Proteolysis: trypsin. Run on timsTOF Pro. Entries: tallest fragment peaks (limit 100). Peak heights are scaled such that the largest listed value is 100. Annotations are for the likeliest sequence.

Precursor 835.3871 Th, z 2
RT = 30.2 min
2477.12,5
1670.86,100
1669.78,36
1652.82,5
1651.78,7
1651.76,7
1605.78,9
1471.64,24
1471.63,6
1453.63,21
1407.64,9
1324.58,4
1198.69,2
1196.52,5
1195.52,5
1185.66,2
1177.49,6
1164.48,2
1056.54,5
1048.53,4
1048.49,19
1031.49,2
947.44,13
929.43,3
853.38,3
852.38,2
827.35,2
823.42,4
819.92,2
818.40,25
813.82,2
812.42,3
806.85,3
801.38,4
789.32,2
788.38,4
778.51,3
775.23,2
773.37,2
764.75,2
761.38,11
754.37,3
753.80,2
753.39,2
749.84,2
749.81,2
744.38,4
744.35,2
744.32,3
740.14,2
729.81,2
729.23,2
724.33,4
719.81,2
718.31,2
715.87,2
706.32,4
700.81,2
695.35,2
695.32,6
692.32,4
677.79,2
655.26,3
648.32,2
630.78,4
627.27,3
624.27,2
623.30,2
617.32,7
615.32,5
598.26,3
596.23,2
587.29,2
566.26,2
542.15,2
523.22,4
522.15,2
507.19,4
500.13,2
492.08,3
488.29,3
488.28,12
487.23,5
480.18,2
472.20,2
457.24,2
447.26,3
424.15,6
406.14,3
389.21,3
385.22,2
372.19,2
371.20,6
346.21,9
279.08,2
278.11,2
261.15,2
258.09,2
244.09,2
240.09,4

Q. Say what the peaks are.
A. {"389.21": "y3 +QNK", "488.28": "y4 +V", "617.32": "y5 +E", "761.38": "y7 +GS", "818.40": "y8 +G", "947.44": "y9 +E", "1048.49": "y10 +T", "1195.52": "y11 +M[Oxidation]", "598.26": "y11++", "1324.58": "y12 +E", "1471.64": "y13 +F", "346.21": "b3 +VVF", "852.38": "b7", "371.20": "y3-H2O", "372.19": "y3-NH3", "744.35": "y7-NH3", "801.38": "y8-NH3", "929.43": "y9-H2O", "566.26": "y11-CH4SO++", "1407.64": "y13-CH4SO", "1453.63": "y13-H2O", "457.24": "b4-H2O", "788.38": "b7-CH4SO", "1164.48": "b11-H2O", "1669.78": "precursor", "406.14": "FEM[Oxidation]-H2O internal", "424.15": "FEM[Oxidation] internal", "523.22": "VFEM[Oxidation] internal", "853.38": "b7 M+1", "1196.52": "y11 M+1"}

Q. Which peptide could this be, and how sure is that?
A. {"VVFEM[Oxidation]TEGGSEVQNK": "99%"}

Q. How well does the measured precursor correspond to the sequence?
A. With a calculated m/z of 835.3905, the error comes to -4.1 ppm.

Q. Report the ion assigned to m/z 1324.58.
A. m/z 1324.58 is assigned as y12, that is, the last 12 residues (EMTEGGSEVQNK), charge 1+.